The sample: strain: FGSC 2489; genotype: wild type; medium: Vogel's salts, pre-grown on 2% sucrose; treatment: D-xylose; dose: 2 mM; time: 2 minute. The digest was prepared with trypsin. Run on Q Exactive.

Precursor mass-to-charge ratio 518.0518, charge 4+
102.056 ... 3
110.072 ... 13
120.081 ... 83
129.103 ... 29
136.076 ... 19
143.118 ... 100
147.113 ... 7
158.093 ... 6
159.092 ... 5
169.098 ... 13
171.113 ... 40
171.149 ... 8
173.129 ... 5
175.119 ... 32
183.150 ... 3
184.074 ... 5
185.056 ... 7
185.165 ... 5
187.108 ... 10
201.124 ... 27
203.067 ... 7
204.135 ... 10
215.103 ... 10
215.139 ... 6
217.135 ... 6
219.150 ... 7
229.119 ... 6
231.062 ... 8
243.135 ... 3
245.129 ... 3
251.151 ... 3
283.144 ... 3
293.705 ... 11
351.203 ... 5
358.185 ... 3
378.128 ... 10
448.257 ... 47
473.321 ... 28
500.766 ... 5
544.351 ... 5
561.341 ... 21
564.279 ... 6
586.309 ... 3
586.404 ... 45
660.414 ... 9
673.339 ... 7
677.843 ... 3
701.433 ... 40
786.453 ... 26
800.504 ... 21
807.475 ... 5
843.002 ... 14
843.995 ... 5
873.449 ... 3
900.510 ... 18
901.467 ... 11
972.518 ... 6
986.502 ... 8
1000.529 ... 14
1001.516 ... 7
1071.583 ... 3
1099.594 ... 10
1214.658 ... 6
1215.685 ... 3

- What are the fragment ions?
  175.119: y1, 473.321: y4, 586.404: y5, 293.705: y5++, 701.433: y6, 800.504: y7, 786.453: y14++, 843.002: y15++, 900.510: y16++, 171.113: b2, 1099.594: b10, 158.093: y1-NH3, 143.118: a2, 173.129: LS-CO internal, 187.108: VD-CO internal, 201.124: LS internal, 215.103: VD internal, 217.135: PF-CO internal, 229.119: DL internal, 245.129: PF internal, 358.185: SNR internal, 120.081: immonium F

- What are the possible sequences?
  AVVDLSNRPFAVVDLGLKR
Estimated probability: 0.99

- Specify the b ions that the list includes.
  b2 and b10.

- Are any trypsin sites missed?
  Yes; the enzyme missed 1, after K18.

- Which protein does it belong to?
  Imidazoleglycerol-phosphate dehydratase (65E11.030, Q9HEG3), residues 137 to 155.

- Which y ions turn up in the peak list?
  y1, y4, y5, y6, y7, y14, y15 and y16.